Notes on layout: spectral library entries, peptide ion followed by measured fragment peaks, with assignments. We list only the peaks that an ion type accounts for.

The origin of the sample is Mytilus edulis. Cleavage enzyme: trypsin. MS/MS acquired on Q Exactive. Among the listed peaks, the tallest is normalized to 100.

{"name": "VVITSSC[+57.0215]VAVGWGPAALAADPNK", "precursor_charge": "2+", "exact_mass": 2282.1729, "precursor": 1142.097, "ms2": {"171.15": [12.66, "a2"],"199.14": [22.63, "b2"],"212.10": [9.69, "internal PN"],"215.14": [4.50, "internal IT"],"261.15": [10.69, "y2"],"312.23": [12.22, "b3"],"353.22": [3.49, "internal PAAL"],"358.21": [65.04, "y3"],"395.26": [3.59, "b4-H2O"],"413.27": [13.26, "b4"],"455.23": [3.68, "y4-H2O"],"473.24": [24.45, "y4"],"482.30": [9.28, "b5-H2O"],"500.30": [3.77, "b5"],"544.27": [15.25, "y5"],"569.32": [3.54, "b6-H2O"],"615.31": [24.40, "y6"],"711.36": [5.59, "y7-NH3"],"728.40": [17.41, "y7"],"747.37": [5.55, "b7"],"799.43": [12.88, "y8"],"846.44": [5.88, "b8"],"899.46": [5.81, "b9-H2O"],"917.47": [13.06, "b9"],"967.52": [31.52, "y10"],"1024.54": [67.38, "y11"],"1210.61": [22.46, "y12"],"1267.64": [100.00, "y13"],"1366.72": [33.57, "y14"],"1437.75": [33.76, "y15"],"1536.83": [11.38, "y16"],"1537.81": [9.24, "b16-H2O"],"1696.85": [5.26, "y17"]}}
Match confidence: 99%

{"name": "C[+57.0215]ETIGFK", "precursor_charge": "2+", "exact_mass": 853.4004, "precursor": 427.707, "ms2": {"74.06": [11.76, "imm T"],"84.04": [21.67, "imm E-H2O"],"84.08": [32.10, "imm K-NH3"],"86.10": [100.00, "imm L/I"],"102.06": [6.37, "imm E"],"120.08": [41.43, "imm F"],"129.10": [31.32, "y1-H2O"],"130.09": [17.29, "y1-NH3"],"133.04": [15.52, "a1"],"147.11": [26.42, "y1"],"187.14": [5.98, "internal TI-CO"],"197.13": [3.40, "internal TI-H2O"],"215.14": [4.76, "internal TI"],"262.08": [13.53, "a2"],"272.16": [3.33, "internal TIG"],"290.08": [6.30, "b2"],"294.18": [6.45, "y2"],"351.20": [24.05, "y3"],"373.12": [3.83, "b3-H2O"],"391.12": [4.47, "b3"],"464.28": [6.66, "y4"],"565.33": [11.43, "y5"],"676.36": [3.09, "y6-H2O"],"694.38": [4.25, "y6"]}}
Match confidence: 99%

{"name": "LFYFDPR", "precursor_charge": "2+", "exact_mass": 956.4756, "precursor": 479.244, "ms2": {"70.07": [6.75, "imm P"],"86.10": [53.27, "imm L/I"],"120.08": [46.00, "imm F"],"136.08": [16.31, "imm Y"],"158.09": [2.24, "y1-NH3"],"175.12": [14.84, "y1"],"233.16": [29.39, "a2"],"254.16": [2.08, "y2-H2O"],"255.14": [5.55, "y2-NH3"],"261.16": [7.63, "b2"],"272.17": [100.00, "y2"],"283.14": [6.45, "internal FY-CO"],"311.14": [2.73, "internal FY"],"426.17": [1.90, "internal YFD"],"534.27": [2.09, "y4"],"697.33": [8.30, "y5"],"844.40": [2.55, "y6"]}}
Match confidence: 98%